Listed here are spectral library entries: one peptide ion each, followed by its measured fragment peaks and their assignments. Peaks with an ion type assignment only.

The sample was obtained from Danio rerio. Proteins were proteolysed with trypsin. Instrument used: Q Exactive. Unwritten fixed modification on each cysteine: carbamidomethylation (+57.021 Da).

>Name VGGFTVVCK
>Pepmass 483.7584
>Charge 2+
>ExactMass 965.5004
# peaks
<p m="72.081" h="1.000"/> immonium V
<p m="74.061" h="0.095"/> immonium T
<p m="84.081" h="0.082"/> immonium K-NH3
<p m="120.081" h="0.241"/> immonium F
<p m="129.102" h="0.148"/> a2
<p m="130.086" h="0.038"/> y1-NH3
<p m="133.043" h="0.016"/> immonium C(cam)
<p m="147.113" h="0.070"/> y1
<p m="157.097" h="0.108"/> b2
<p m="173.128" h="0.032"/> TV-CO internal
<p m="183.112" h="0.018"/> TV-H2O internal
<p m="186.124" h="0.025"/> a3
<p m="201.123" h="0.067"/> TV internal
<p m="214.118" h="0.048"/> b3
<p m="260.105" h="0.028"/> VC internal
<p m="289.133" h="0.021"/> y2-H2O
<p m="307.143" h="0.161"/> y2
<p m="406.211" h="0.079"/> y3
<p m="444.224" h="0.038"/> b5-H2O
<p m="505.277" h="0.034"/> y4
<p m="606.325" h="0.039"/> y5
<p m="810.415" h="0.022"/> y7
<p m="867.437" h="0.056"/> y8
Est. probability: 99%